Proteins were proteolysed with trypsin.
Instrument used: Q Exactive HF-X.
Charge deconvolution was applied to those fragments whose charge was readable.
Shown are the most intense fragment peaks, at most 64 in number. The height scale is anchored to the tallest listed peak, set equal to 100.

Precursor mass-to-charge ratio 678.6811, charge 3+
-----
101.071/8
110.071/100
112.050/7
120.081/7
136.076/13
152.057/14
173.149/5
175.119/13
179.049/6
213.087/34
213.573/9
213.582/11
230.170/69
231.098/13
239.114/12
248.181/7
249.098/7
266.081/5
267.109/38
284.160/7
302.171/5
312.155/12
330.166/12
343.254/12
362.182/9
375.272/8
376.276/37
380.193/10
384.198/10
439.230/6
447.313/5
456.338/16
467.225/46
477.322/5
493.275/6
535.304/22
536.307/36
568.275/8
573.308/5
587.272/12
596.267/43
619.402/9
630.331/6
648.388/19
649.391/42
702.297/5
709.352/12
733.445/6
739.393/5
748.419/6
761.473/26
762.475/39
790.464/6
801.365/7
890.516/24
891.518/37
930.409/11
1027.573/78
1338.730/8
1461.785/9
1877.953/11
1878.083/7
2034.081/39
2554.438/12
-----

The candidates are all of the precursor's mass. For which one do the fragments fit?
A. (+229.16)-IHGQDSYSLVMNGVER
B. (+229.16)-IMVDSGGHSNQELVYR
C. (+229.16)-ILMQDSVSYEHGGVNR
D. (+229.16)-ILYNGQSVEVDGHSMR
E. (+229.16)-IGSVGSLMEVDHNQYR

Choose D, (+229.16)-ILYNGQSVEVDGHSMR. b and y ions with a match: 2 for A, 2 for B, 3 for C, 10 for D and 3 for E.

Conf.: very strong, 99%
Fragment matches: 110.071 immonium H | 230.170 intact tag | 762.475 a5+ | 456.338 b2+ | 175.119 y1+ | 136.076 immonium Y | 587.272 y5+ | 343.254 b1+ | 930.409 y8+ | 619.402 b3+ | 101.071 immonium Q | 801.365 y7+ | 790.464 b5+ | 733.445 b4+ | 702.297 y6+